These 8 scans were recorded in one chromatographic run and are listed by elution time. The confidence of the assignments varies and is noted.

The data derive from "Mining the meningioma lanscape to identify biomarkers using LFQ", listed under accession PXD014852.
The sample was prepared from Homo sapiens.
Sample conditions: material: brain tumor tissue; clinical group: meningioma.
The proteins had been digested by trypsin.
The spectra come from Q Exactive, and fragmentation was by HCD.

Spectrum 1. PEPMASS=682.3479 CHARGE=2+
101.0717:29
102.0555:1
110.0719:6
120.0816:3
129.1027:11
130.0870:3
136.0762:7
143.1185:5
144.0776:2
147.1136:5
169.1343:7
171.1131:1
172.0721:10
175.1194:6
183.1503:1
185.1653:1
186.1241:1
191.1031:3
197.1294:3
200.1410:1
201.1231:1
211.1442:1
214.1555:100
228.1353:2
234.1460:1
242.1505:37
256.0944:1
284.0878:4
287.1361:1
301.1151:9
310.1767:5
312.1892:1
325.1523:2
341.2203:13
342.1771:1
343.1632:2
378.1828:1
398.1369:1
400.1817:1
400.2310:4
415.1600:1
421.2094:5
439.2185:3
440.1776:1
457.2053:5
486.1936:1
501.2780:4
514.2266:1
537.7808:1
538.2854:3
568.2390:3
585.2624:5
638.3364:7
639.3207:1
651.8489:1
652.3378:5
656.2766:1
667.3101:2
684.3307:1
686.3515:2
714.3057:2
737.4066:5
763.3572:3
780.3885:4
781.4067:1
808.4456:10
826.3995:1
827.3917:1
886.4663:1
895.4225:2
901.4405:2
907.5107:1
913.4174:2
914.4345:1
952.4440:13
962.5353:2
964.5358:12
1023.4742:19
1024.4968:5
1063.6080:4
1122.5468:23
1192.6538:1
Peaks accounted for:
mz,ion
147.11,y1 +K
310.18,y2 +Y
439.22,y3 +E
538.29,y4 +V
652.34,y5 +N
780.39,y6 +Q
895.42,y7 +D
952.44,y8 +G
1023.47,y9 +A
1122.55,y10 +V
242.15,b2 +[Carbamidomethyl]-AI
341.22,b3 +V
826.40,b8
129.10,y1-18
130.09,y1-17
421.21,y3-18
763.36,y6-17
101.07,a1
214.16,a2
143.12,int. VA-28
171.11,int. VA
228.14,int. VAG
301.12,int. GDQ
325.15,int. NVE-18
342.18,int. QNV
343.16,int. NVE
415.16,int. GDQN
457.21,int. DQNV
102.06,immonium E
136.08,immonium Y
Matches:
  [Carbamidomethyl]-AIVAGDQNVEYK 0.70

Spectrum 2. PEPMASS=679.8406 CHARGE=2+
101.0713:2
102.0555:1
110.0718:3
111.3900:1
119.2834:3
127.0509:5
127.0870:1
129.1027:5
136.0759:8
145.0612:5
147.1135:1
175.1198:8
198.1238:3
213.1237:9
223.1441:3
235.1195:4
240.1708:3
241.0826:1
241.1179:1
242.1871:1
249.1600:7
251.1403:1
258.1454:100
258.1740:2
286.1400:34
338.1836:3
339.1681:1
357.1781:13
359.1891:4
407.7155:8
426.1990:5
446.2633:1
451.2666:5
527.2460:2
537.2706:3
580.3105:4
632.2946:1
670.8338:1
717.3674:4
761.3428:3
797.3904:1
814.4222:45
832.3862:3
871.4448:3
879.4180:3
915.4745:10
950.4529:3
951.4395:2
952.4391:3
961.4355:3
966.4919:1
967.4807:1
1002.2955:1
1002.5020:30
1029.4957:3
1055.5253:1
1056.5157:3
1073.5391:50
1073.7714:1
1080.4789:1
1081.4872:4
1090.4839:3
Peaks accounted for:
mz,ion
175.12,y1 +R
338.18,y2 +Y
451.27,y3 +L
580.31,y4 +E
717.37,y5 +H
359.19,y5^2
814.42,y6 +P
407.72,y6^2
915.47,y7 +T
1002.50,y8 +S
1073.54,y9 +A
537.27,y9^2
286.14,b2 +[Carbamidomethyl]-DI
357.18,b3 +A
797.39,y6-17
1055.53,y9-18
1056.52,y9-17
339.17,b3-18
426.20,b4-18
527.25,b5-18
145.06,a1
258.15,a2
670.83,precursor-18^2
235.12,int. PH
102.06,immonium E
110.07,immonium H
136.08,immonium Y
Matches:
  [Carbamidomethyl]-DIASTPHELYR 0.50
  D[Carbamidomethyl]IASTPHELYR 0.10

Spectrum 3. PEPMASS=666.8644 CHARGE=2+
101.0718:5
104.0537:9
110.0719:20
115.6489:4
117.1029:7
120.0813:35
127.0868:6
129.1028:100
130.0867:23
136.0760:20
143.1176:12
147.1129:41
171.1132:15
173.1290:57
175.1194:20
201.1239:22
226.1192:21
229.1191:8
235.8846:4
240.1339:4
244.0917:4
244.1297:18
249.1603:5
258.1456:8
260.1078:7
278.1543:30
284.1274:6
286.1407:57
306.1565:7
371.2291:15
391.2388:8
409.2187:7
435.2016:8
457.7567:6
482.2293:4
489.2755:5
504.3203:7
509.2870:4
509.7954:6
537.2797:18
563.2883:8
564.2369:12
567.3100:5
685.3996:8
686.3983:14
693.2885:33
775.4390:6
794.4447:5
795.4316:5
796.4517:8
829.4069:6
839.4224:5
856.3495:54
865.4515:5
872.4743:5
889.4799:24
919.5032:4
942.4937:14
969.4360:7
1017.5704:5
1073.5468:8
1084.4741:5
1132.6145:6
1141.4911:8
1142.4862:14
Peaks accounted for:
mz,ion
147.11,y1 +K
278.15,y2 +M
391.24,y3 +L
504.32,y4 +L
775.44,y7 +GVD
889.48,y8 +N
1017.57,y9 +K
509.29,y9^2
1132.61,y10 +D
201.12,b2 +SL
829.41,b8
942.49,b9 +L
129.10,y1-18
130.09,y1-17
173.13,a2
104.05,immonium M
Matches:
  SLDKNGVDLLMK 0.99
Intensity explained: 39%
Bond coverage: 8 of 11
Taxon: Homo sapiens
Cleavage: one end was not made by the enzyme

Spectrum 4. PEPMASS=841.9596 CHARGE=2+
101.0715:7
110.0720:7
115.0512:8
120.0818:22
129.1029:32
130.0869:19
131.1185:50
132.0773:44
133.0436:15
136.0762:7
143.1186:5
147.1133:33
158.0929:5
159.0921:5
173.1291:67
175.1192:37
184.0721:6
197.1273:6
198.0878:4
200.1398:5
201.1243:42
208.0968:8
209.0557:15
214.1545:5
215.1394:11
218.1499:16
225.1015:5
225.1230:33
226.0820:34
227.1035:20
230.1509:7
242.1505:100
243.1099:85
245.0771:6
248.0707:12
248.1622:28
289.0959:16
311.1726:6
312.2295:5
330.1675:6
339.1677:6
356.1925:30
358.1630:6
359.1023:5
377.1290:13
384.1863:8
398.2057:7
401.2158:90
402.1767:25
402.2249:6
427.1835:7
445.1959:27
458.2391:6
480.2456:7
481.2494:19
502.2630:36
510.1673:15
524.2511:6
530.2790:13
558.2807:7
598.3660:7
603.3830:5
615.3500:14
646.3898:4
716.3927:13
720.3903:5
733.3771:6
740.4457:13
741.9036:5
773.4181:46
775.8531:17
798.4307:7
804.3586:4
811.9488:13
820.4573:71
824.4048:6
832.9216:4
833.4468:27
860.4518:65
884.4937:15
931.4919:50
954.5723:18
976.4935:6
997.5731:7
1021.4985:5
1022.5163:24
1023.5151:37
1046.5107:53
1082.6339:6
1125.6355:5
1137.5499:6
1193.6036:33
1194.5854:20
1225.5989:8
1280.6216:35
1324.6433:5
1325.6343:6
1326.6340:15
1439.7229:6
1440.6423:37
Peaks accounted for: -
Matches: unidentified

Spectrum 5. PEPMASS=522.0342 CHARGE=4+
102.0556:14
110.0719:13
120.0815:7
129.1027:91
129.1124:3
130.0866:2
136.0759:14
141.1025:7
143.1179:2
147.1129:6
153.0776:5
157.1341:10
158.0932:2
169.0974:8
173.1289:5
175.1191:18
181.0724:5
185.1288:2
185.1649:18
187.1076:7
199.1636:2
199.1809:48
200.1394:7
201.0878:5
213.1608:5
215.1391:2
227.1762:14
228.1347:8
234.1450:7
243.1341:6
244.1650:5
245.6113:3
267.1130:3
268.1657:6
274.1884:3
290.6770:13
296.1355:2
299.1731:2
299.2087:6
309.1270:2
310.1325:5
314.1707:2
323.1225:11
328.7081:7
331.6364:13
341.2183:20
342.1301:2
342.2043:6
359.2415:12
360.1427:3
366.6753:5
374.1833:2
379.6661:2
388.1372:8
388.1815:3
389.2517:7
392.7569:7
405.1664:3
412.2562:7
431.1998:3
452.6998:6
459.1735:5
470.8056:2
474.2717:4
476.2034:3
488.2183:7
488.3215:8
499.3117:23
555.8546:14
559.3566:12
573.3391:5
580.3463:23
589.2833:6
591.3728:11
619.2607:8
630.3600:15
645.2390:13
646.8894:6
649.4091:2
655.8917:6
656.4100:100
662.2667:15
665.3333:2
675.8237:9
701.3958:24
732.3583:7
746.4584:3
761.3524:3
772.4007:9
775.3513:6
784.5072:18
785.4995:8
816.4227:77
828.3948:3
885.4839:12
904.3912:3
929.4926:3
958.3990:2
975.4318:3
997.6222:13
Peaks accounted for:
mz,ion
175.12,y1 +R
389.25,y3 +LT
488.32,y4 +V
559.36,y5 +A
656.41,y6 +P
328.71,y6^2
784.51,y7 +K
392.76,y7^2
470.81,y9^2 +GV
997.62,y10 +G
499.31,y10^2
555.85,y11^2 +L
591.37,y12^2 +A
655.89,y13^2 +E
181.07,b1 +[Carbamyl]-H
405.17,b3 +SH
476.20,b4 +A
267.11,b5^2 +G
662.27,b6 +E
331.64,b6^2
775.35,b7 +L
388.18,b7^2
904.39,b8 +E
452.70,b8^2
975.43,b9 +A
488.22,b9^2
158.09,y1-17
646.89,y13-18^2
153.08,a1
228.13,int. LGG
268.17,int. PAV
296.14,int. SHA
299.17,int. ALGG
314.17,int. LEA
102.06,immonium E
110.07,immonium H
129.11,immonium R
Matches:
  [Carbamyl]-HSHAGELEALGGVKPAVLTR 0.80

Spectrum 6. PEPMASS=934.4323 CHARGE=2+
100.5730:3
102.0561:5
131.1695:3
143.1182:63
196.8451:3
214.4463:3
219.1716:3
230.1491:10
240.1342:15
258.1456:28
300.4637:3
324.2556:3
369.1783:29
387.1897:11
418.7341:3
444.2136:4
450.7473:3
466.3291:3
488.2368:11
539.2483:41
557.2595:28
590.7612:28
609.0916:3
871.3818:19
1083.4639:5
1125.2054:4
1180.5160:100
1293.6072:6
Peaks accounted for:
mz,ion
871.38,y6
1083.46,y8 +PD
1180.52,y9 +P
590.76,y9^2
1293.61,y10 +L
258.15,b2 +[Carbamidomethyl]-IS
387.19,b3 +E
488.24,b4 +T
240.13,b2-18
369.18,b3-18
557.26,b5-18
143.12,a1
230.15,a2
102.06,immonium E
Matches:
  [Carbamidomethyl]-ISETSLPPDMYEC[Carbamidomethyl]LR 0.70

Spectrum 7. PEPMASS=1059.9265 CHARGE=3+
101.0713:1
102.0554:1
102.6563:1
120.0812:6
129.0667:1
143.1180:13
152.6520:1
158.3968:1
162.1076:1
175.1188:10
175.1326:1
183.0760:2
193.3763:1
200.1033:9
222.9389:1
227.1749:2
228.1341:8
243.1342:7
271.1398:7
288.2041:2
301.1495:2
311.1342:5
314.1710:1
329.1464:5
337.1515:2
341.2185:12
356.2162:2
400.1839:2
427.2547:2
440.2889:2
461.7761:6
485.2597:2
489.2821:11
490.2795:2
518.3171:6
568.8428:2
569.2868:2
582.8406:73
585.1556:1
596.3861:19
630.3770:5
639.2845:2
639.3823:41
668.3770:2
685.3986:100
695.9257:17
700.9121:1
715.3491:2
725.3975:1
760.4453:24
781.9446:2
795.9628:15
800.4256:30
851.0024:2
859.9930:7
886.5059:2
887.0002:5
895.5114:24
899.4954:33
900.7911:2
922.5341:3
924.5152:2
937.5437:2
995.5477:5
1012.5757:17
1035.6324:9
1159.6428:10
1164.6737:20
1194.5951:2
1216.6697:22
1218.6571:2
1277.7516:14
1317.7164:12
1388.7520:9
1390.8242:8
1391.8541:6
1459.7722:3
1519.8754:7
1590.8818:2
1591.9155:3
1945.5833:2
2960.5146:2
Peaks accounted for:
mz,ion
175.12,y1 +R
288.20,y2 +L
489.28,y4 +SN
685.40,y6 +PV
800.43,y7 +D
899.50,y8 +V
1012.58,y9 +I
1159.64,y10 +F
1216.67,y11 +G
1317.72,y12 +T
1388.75,y13 +A
1459.77,y14 +A
228.13,b2 +[Carbamidomethyl]-IG
341.22,b3 +L
440.29,b4 +V
596.39,b5 +R
461.78,b9^2
1035.63,b10 +L
518.32,b10^2
1164.67,b11 +E
582.84,b11^2
1277.75,b12 +L
639.38,b12^2
1390.82,b13 +L
695.93,b13^2
1519.88,b14 +E
760.45,b14^2
795.96,b15^2 +A
859.99,b16^2 +Q
895.51,b17^2 +A
668.38,y6-17
995.55,y9-17
630.38,b12-18^2
886.51,b17-18^2
887.00,b17-17^2
143.12,a1
200.10,int. AQ
227.17,int. LL
243.13,int. LE
271.14,int. AQA
301.15,int. VSN
311.13,int. EAQ-18
314.17,int. ALE
329.15,int. EAQ
356.22,int. LEL
400.18,int. EAQA
427.25,int. ALEL
485.26,int. ELLE
101.07,immonium Q
102.06,immonium E
120.08,immonium F
Matches:
  [Carbamidomethyl]-IGLVRPGTALELLEAQAATGFIVDPVSNLR 0.70

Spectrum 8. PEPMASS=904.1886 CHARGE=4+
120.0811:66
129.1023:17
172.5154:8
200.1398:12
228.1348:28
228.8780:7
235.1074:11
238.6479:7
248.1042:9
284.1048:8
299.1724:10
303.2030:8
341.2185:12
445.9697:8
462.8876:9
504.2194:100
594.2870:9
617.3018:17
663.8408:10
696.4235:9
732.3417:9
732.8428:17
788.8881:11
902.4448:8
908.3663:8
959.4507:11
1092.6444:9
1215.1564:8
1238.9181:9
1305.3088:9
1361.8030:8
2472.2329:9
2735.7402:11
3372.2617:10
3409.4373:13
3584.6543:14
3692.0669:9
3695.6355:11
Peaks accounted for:
mz,ion
732.34,y13^2
788.89,y14^2 +I
902.44,y16^2 +NL
959.45,b9
594.29,b11^2 +LD
129.10,y1-18
238.65,y4-18^2
228.13,int. IGG
299.17,int. GQL
341.22,int. LNL
120.08,immonium F
732.84,y13^2 13C
Matches:
  KLDTNSDGQLDFSEFLNLIGGLAMAC[Carbamidomethyl]H[Carbamidomethyl]DSFLK 0.25
  KLDTNSDGQLDFSEFLNLIGGLAM[Carbamidomethyl]AC[Carbamidomethyl]HDSFLK 0.05